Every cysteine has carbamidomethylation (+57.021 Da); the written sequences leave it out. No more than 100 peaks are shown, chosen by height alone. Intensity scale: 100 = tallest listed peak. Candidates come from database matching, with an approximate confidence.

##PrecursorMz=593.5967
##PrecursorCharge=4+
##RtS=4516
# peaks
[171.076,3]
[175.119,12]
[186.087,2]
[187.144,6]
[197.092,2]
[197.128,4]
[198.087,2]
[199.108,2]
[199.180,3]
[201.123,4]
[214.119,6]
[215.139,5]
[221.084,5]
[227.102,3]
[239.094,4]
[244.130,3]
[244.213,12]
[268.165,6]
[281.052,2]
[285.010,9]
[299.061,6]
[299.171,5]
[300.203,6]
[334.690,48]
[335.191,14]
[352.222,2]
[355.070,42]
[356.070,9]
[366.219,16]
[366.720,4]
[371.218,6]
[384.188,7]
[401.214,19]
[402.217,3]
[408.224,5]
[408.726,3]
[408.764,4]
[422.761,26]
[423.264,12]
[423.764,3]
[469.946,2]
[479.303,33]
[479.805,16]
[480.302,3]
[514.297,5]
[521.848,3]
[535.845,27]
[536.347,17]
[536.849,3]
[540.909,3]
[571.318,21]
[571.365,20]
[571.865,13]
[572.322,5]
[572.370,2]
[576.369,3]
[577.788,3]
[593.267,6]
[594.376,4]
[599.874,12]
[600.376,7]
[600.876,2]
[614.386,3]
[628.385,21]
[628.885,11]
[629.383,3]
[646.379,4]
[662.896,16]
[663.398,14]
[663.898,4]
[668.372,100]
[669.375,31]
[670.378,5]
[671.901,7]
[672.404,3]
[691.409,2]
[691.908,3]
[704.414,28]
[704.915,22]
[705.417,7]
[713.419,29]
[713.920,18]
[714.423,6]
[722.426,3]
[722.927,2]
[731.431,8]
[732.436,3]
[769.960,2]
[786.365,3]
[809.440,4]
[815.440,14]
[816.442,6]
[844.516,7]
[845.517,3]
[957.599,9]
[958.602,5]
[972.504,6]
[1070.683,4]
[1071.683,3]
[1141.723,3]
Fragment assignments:
175.119 y1 +R
401.214 y3 +PE
514.297 y4 +L
571.318 y5 +G
668.372 y6 +P
334.690 y6^2+
815.440 y7 +F
408.224 y7^2+
731.431 b6
366.219 b6^2+
844.516 b7 +I
422.761 b7^2+
957.599 b8 +I
479.303 b8^2+
1070.683 b9 +L
535.845 b9^2+
1141.723 b10 +A
571.365 b10^2+
599.874 b11^2+ +G
628.385 b12^2+ +G
671.901 b13^2+ +S
722.426 b14^2+ +T
384.188 y3-17
713.419 b6-18
662.896 b13-18^2+
769.960 b15-18^2+
186.087 int AGG
187.144 int TL-28
197.128 int TL-18
199.108 int PE-28
215.139 int TL
227.102 int PE
268.165 int PGL
299.171 int LAGG
335.191 y6^2+ iso1
366.720 b6^2+ iso1
402.217 y3 iso1
408.726 y7^2+ iso1
423.264 b7^2+ iso1
423.764 b7^2+ iso2
479.805 b8^2+ iso1
480.302 b8^2+ iso2
536.347 b9^2+ iso1
536.849 b9^2+ iso2
571.865 b10^2+ iso1
572.322 y5 iso1
572.370 b10^2+ iso2
600.376 b11^2+ iso1
600.876 b11^2+ iso2
628.885 b12^2+ iso1
629.383 b12^2+ iso2
663.398 b13-18^2+ iso1
663.898 b13-18^2+ iso2
669.375 y6 iso1
670.378 y6 iso2
672.404 b13^2+ iso1
714.423 b6-18 iso1
722.927 b14^2+ iso1
732.436 b6 iso1
816.442 y7 iso1
845.517 b7 iso1
958.602 b8 iso1
1071.683 b9 iso1
Best hit: RPLLNHIILAGGSTLFPGLPER (99%)
Modified residues: none
Formula: C109H179N31O28
Precursor error: +1.7 ppm
Explained intensity: 74%
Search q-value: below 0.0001
From protein: Actin, putative (EHI_048630, C4M2X6)
Organism: Entamoeba histolytica
Measured neutral mass: 2370.358 Da

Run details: This one is from Entamoeba histolytica HM-1:IMSS. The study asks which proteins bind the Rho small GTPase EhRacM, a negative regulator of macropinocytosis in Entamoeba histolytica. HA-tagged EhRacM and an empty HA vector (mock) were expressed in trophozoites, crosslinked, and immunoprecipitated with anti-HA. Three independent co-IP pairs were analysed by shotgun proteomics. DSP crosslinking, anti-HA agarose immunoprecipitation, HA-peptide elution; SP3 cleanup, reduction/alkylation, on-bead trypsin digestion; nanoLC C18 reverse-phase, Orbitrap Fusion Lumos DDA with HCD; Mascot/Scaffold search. The sample: strain: HM-1:IMSS; material: trophozoites; genotype: empty vector (pEhEx-HA mock); treatment: DSP crosslinking; medium: BIS medium; extract: anti-HA co-immunoprecipitation eluate. Proteins were cut into peptides with trypsin. Recorded on Orbitrap Fusion Lumos.